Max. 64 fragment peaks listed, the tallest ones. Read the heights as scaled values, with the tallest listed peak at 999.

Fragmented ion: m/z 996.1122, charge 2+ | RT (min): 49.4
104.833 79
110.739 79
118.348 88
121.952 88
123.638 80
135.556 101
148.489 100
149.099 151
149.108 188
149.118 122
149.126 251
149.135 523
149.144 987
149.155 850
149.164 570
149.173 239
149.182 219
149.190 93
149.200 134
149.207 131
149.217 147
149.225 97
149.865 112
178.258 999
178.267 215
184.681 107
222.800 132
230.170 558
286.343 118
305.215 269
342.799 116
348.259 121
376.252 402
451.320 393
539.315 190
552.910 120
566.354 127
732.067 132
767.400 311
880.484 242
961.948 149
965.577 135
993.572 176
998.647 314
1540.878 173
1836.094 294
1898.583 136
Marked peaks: {"305.215": "intact tag", "348.259": "a1", "376.252": "b1", "451.320": "y1", "539.315": "b2", "566.354": "y2", "767.400": "b4", "880.484": "b5", "965.577": "a6", "993.572": "b6", "998.647": "y3"}
Putative peptide: [TMTpro]-AYNNLIK[TMTpro]DK[TMTpro]
Probability: 0.99
Modifications: a TMTpro tag on the N-terminus, a TMTpro tag on K7 and a TMTpro tag on K9
Chemical formula: C72[13C]21H154N16[15N]6O24
Calculated monoisotopic mass: 1990.2033 Da
Precursor error: +3.3 ppm
Intensity explained: 24%
Cleavages seen: 7 of 8
Species: Mus musculus

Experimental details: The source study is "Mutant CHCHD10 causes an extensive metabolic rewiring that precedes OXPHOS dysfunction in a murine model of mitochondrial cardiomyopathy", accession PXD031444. The sample under study is from Mus musculus. Recorded for this sample: material: heart. Proteolysis was carried out with trypsin. MS2 spectra: HCD, acquired on Orbitrap Fusion Lumos.